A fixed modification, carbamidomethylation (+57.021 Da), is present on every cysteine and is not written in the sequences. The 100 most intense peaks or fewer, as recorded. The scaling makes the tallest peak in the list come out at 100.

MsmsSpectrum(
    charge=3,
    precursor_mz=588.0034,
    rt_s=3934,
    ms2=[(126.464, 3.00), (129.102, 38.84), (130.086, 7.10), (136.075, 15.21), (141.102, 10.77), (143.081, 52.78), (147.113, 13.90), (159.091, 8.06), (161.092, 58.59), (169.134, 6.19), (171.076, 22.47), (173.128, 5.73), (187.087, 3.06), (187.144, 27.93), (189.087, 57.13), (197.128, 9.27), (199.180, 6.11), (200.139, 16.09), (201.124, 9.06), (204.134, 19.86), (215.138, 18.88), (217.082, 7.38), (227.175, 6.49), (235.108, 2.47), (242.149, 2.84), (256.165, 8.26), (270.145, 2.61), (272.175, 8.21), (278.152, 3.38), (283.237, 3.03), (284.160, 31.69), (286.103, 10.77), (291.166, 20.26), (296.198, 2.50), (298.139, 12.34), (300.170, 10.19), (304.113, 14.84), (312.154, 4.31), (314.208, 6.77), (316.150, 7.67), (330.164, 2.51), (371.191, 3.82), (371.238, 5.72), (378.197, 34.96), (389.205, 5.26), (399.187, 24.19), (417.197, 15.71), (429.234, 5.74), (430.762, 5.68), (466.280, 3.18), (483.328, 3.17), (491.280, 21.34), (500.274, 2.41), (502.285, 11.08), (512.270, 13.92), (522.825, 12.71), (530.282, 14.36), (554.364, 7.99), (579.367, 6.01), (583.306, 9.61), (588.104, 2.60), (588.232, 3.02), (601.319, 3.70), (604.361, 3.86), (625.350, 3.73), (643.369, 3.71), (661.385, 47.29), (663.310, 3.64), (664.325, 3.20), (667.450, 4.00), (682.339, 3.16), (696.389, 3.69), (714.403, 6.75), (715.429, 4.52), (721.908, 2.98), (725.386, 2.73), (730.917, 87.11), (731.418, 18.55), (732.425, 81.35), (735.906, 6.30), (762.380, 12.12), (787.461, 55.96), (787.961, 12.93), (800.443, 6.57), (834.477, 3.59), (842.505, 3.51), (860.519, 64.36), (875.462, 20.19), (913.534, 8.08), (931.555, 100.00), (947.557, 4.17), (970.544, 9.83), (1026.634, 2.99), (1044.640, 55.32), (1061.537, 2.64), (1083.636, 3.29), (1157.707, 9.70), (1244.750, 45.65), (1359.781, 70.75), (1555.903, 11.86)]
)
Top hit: STLTDSLLAKAGIISSGK (confidence 99%)
Formula: C76H136N20O27; Calculated monoisotopic mass: 1760.9884 Da; Protein match: Elongation factor 2 (SMACR_00852, A0A8S9A7J5); Location: 33-50; Organism: Sordaria macrospora; Observed mass: 1760.988 Da; Residues whose order the peaks leave open: S1-T2
Fragment annotation: y1 (147.11) | y2 (204.13) | y3 (291.17) | y4 (378.20) | y5 (491.28) | y6 (604.36) | y7 (661.39) | y8 (732.43) | y9 (860.52) | y9++ (430.76) | y10 (931.56) | y10++ (466.28) | y11 (1044.64) | y11++ (522.83) | y12++ (579.37) | y13 (1244.75) | y14 (1359.78) | y15++ (730.92) | y16++ (787.46) | b2 (189.09) | y1-H2O (129.10) | y1-NH3 (130.09) | y7-H2O (643.37) | y9-H2O (842.51) | y11-H2O (1026.63) | y15-H2O++ (721.91) | y16-H2O (1555.90) | b2-H2O (171.08) | b3-H2O (284.16) | a2 (161.09) | SL-CO internal (173.13) | TL-CO internal (187.14) | TL-H2O internal (197.13) | LL-CO internal (199.18) | AK internal (200.14) | SL internal (201.12) | TL internal (215.14) | TD internal (217.08) | LL internal (227.18) | AGI internal (242.15) | TDS-H2O internal (286.10) | SLL-H2O internal (296.20) | DSL-H2O internal (298.14) | TDS internal (304.11) | LTD-H2O internal (312.15) | SLL internal (314.21) | DSL internal (316.15) | LTD internal (330.16) | LTDS internal (417.20) | DSLL internal (429.23) | y15++ M+1 (731.42) | y16++ M+1 (787.96)

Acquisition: In terms of species, the sample is from Sordaria macrospora. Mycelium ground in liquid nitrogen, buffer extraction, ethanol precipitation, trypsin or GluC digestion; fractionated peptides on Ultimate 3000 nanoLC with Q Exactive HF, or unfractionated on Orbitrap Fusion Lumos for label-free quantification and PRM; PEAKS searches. Sample details: strain: R19027 (wild type); genotype: wild type; genome: PRJNA391581; material: mycelium; time: 7 days; medium: BMM liquid medium; method: trypsin digestion, pH 8. The sample was digested using trypsin.